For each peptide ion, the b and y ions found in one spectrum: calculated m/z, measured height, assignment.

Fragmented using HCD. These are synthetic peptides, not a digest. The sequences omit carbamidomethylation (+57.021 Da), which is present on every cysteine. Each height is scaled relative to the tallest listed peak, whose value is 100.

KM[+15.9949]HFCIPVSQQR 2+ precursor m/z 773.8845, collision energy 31
175.119	10	y(1)+
276.138	9	b(2)+
303.178	2	y(2)+
413.197	5	b(3)+
518.268	9	y(4)+
560.265	7	b(4)+
617.337	3	y(5)+
636.319	79	y(10)++
709.837	23	y(11)++
714.389	100	y(6)+
720.296	3	b(5)+
827.473	22	y(7)+
833.380	8	b(6)+
987.504	60	y(8)+
1134.572	54	y(9)+
1271.631	32	y(10)+

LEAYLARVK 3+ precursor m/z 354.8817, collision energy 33
147.113	15	y(1)+
237.163	1	y(4)++
243.134	12	b(2)+
246.181	5	y(2)+
293.705	7	y(5)++
314.171	3	b(3)+
375.237	11	y(6)++
402.282	12	y(3)+
410.756	3	y(7)++
473.319	93	y(4)+
586.404	100	y(5)+
749.467	40	y(6)+
820.504	7	y(7)+

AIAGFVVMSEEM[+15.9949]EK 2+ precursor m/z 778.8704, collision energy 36
147.113	18	y(1)+
185.128	100	b(2)+
256.166	16	b(3)+
313.187	33	b(4)+
423.191	47	y(3)+
460.255	15	b(5)+
552.233	31	y(4)+
559.324	8	b(6)+
681.276	17	y(5)+
768.308	56	y(6)+
899.349	65	y(7)+
998.417	55	y(8)+
1097.485	25	y(9)+
1244.554	3	y(10)+
1301.575	7	y(11)+
1372.612	6	y(12)+

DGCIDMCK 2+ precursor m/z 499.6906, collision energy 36
147.113	31	y(1)+
173.056	22	b(2)+
307.143	100	y(2)+
333.086	40	b(3)+
413.666	1	y(6)++
438.184	55	y(3)+
553.211	82	y(4)+
666.295	53	y(5)+
826.326	10	y(6)+

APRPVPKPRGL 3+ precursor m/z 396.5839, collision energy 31
163.103	2	b(3)++
169.097	1	b(2)+
211.629	3	b(4)++
221.642	4	y(4)++
261.163	2	b(5)++
325.198	13	b(3)+
334.216	6	y(6)++
345.224	3	y(3)+
442.277	100	y(4)+
510.327	2	y(9)++
521.319	67	b(5)+
558.854	17	y(10)++
570.372	15	y(5)+
667.425	28	y(6)+
746.467	2	b(7)+
863.546	3	y(8)+